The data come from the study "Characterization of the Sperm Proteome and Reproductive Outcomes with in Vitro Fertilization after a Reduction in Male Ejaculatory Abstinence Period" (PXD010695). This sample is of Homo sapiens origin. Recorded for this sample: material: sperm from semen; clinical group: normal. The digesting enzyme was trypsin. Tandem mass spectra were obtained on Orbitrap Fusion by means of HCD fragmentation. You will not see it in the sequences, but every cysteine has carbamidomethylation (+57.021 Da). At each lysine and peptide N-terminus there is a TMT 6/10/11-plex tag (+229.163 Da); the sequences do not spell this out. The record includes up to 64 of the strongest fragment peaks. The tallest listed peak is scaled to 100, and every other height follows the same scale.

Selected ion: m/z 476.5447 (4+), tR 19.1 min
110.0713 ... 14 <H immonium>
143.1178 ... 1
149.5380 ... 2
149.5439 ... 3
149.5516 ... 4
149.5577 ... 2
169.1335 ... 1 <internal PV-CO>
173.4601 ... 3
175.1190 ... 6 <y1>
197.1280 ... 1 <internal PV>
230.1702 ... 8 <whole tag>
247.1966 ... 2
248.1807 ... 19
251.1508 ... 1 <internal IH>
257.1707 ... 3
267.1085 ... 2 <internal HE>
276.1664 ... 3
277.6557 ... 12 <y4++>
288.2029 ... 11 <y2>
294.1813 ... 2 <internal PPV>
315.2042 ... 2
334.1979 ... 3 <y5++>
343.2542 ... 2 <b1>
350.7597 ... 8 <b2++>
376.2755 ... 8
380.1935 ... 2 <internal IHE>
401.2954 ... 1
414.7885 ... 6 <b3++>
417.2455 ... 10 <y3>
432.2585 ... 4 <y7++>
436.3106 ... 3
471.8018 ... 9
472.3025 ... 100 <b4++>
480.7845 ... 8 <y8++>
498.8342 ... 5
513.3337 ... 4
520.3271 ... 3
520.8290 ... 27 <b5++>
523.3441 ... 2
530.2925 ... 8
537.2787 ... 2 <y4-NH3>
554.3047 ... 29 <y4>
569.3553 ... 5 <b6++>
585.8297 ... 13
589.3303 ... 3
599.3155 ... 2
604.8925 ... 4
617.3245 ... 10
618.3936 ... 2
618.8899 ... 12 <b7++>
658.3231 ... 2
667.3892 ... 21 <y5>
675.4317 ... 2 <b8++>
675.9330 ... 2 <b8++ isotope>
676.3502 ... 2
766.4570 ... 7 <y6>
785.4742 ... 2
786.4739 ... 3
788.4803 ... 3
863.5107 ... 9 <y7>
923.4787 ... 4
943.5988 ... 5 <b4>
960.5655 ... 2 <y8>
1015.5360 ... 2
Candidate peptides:
1) LKQDPPVIHELR	high, 99%
Mods: only the fixed ones; Theoretical neutral mass: 1902.1457 Da; Mass error: +2.1 ppm; Matched intensity: 71%; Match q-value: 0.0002; Source protein: DnaJ homolog subfamily B member 4 (DNAJB4, Q9UDY4); Location: 154-165; Observed mass: 1902.150 Da; Order not fixed by the main ion series: none